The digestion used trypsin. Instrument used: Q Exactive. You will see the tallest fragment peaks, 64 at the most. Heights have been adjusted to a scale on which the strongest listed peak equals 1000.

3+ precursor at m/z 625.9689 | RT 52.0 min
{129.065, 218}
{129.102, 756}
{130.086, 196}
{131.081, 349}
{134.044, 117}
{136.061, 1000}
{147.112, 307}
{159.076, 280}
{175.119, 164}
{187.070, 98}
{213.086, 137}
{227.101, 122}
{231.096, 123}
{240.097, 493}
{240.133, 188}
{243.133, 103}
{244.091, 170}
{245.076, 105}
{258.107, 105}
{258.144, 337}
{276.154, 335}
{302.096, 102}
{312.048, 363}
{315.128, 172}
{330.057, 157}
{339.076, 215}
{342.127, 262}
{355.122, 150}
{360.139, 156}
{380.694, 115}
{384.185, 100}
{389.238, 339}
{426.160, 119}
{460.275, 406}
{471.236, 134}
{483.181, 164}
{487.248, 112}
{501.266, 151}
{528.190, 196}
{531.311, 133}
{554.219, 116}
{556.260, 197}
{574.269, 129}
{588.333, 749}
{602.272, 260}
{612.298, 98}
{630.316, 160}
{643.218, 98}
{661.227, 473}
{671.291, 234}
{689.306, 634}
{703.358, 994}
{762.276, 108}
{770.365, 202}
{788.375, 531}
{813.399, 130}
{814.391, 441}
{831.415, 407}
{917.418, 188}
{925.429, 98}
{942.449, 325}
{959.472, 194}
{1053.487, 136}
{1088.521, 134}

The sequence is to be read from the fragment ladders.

The neutral mass is 1874.885 Da for the 3+ precursor at m/z 625.9689.

y series | from C-terminus | start H2O + H+ (19.018):
y1 147.112: +128.094 = K
y2 276.154: +129.042 = E
y3 389.238: +113.084 = L/I
y4 460.275: +71.037 = A
y5 531.311: +71.036 = A
y6 588.333: +57.022 = G
y7 703.358: +115.025 = D
y8 831.415: +128.057 = Q
y9 959.472: +128.057 = Q
y10 1088.521: +129.049 = E
Final y -> MH+: 787.37 = residues left unassigned

b series, N-terminal residue first, counted from a proton (1.007):
b2 159.076: +158.069 = maybe A + S, or G + T; order not shown
b? 487.248: +328.172 = residues left unassigned
b? 602.272: +115.024 = D
b? 689.306: +87.034 = S
b? 788.375: +99.069 = V
b? 917.418: +129.043 = E

Sequence with mass gaps: <158.069><328.172>DSVEQQDGAALEK. Each L may be isoleucine.

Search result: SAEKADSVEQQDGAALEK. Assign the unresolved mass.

158.069 = SA (calculated 158.069)
328.172 = EKA (calculated 328.175)
Peptide mass: 1874.886 Da (calculated).

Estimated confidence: 99%
Assigned peaks:
ion	m/z
y1 +K	147.112
y2 +E	276.154
y3 +L	389.238
y4 +A	460.275
y5 +A	531.311
y6 +G	588.333
y7 +D	703.358
y8 +Q	831.415
y9 +Q	959.472
y10 +E	1088.521
b2 +SA	159.076
b5 +EKA	487.248
b6 +D	602.272
b7 +S	689.306
b8 +V	788.375
b9 +E	917.418
y1-H2O	129.102
y1-NH3	130.086
y2-H2O	258.144
y8-H2O	813.399
y8-NH3	814.391
y9-NH3	942.449
y9-H2O(2+)	471.236
b7-H2O	671.291
b8-H2O	770.365
a2	131.081
int. GA	129.065
int. AD	187.070
int. EQ-H2O	240.097
int. LE	243.133
int. QD	244.091
int. EQ	258.107
int. DGAA	315.128